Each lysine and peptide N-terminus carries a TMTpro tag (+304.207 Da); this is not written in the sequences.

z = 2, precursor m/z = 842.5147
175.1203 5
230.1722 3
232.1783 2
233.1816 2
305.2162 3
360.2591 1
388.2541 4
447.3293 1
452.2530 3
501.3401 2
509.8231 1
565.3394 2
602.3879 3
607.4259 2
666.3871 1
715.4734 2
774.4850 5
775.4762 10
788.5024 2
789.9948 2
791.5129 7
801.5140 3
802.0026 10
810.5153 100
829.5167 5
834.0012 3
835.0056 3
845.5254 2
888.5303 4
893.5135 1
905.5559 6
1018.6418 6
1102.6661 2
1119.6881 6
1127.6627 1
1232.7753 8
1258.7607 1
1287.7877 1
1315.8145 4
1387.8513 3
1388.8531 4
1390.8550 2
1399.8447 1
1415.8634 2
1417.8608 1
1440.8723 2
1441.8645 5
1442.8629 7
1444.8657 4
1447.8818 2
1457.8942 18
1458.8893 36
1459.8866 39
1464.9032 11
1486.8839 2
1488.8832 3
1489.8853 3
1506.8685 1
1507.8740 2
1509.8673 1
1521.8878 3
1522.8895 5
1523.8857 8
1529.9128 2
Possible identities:
* M(+15.99)LTINPSKR (near certain, 99%)
Elemental formula: C61[13C]14H132N16[15N]4O20S
Monoisotopic mass: 1682.9999 Da
Precursor mass error: +8.9 ppm
Explained intensity: 44%
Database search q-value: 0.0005
Protein match: Calcium/calmodulin-dependent protein kinase type II subunit alpha (Camk2a, P11798)
Protein positions: 251-259
Species: Mus musculus
Stretches of unproven order: P6-S7
Explained peaks:
  810.5153 p-CH4SO++
  1232.7753 y8+
  791.5129 y4+
  905.5559 y5+
  1018.6418 y6+
  1119.6881 y7+
  175.1203 y1+
  829.5167 b5-CH4SO+
  774.4850 y4-NH3+
  888.5303 y5-NH3+
  452.2530 b1+
  602.3879 b3-CH4SO+
  305.2162 intact tag
  834.0012 p-NH3++
  501.3401 b2-CH4SO+
  715.4734 b4-CH4SO+
  565.3394 b2+
  1102.6661 y7-NH3+
  607.4259 y2+
  509.8231 y6++
  893.5135 b5+
  666.3871 b3+

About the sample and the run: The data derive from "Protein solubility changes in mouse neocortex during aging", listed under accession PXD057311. The sample derives from Mus musculus. The study examines how protein solubility changes in mouse neocortex during aging, profiling the insoluble proteome (insolubilome) as a readout of proteostasis. Neocortex tissue fractions from mice of different ages were labelled with 18-plex TMT, pooled and fractionated, so every run contains all conditions. Experimental condition: run type: fraction series; material: neocortex; fraction: basic pH fraction 20. Proteins were cut into peptides with trypsin. Note that the data were acquired on Orbitrap Exploris 480 with HCD fragmentation.